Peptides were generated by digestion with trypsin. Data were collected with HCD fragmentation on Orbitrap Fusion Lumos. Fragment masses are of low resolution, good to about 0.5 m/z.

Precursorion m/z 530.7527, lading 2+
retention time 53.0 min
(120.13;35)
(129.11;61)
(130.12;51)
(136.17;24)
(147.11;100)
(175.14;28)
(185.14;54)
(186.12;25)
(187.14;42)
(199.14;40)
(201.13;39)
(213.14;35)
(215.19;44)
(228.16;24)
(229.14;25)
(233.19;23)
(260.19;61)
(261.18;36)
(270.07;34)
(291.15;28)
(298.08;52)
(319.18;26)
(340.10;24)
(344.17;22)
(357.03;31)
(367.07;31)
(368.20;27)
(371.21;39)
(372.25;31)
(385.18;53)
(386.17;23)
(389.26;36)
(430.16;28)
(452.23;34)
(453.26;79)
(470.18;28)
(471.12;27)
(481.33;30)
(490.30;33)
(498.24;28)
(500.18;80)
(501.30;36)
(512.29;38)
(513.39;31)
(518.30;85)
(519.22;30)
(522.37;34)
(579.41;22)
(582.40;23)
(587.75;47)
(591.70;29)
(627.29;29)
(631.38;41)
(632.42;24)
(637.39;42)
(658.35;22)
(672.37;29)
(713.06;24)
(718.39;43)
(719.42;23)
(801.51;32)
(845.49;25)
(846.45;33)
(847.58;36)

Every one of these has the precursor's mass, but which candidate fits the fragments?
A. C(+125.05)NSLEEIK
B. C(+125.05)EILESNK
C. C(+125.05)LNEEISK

A, i.e. C(+125.05)NSLEEIK. For the b and y ions, the match counts are 9 for A, 4 for B and 2 for C.

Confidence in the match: firm
Identified fragments: 129.11 y1-18; 147.11 y1; 201.13 a1; 260.19 y2; 389.26 y3; 430.16 b3; 518.30 y4; 519.22 y4 M+1; 631.38 y5; 672.37 b5; 718.39 y6; 719.42 y6 M+1